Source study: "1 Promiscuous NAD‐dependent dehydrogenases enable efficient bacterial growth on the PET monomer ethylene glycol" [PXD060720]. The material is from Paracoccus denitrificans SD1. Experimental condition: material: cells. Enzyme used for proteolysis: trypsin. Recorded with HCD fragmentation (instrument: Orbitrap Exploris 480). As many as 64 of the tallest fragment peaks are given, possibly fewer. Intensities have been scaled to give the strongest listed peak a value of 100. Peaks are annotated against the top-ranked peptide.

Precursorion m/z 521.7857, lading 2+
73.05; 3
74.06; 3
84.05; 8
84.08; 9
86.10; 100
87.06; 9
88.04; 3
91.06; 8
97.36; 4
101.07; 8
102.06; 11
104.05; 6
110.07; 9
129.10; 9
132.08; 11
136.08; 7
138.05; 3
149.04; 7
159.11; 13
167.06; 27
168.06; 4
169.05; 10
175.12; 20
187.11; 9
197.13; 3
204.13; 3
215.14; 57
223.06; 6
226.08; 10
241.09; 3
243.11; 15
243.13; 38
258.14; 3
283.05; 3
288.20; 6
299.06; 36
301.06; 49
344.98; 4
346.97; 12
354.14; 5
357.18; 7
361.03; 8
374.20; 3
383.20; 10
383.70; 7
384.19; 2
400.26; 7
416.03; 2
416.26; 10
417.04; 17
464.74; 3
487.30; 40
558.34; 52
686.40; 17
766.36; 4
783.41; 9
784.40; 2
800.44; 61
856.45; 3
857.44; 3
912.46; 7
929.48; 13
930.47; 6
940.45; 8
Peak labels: 84.05 immonium E-H2O, 86.10 immonium L/I, 87.06 immonium N, 101.07 immonium Q, 102.06 immonium E, 175.12 y(1), 215.14 a(2), 243.11 internal-NQ, 243.13 b(2), 288.20 y(2), 357.18 b(3), 416.26 y(3), 487.30 y(4), 558.34 y(5), 686.40 y(6), 783.41 y(7)-NH3, 800.44 y(7), 912.46 y(8)-NH3, 929.48 y(8)
Likeliest peptide: LENQAAQIR (0.99)
Precursor mass error: +0.1 ppm; Explained intensity: 57%; Backbone bonds with an ion: 8 of 8; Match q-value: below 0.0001; From protein: Cyclic nucleotide-binding protein (Pden_4553, A1BAS2); Protein positions: 551-559; Observed mass: 1041.557 Da; Stretches of unproven order: none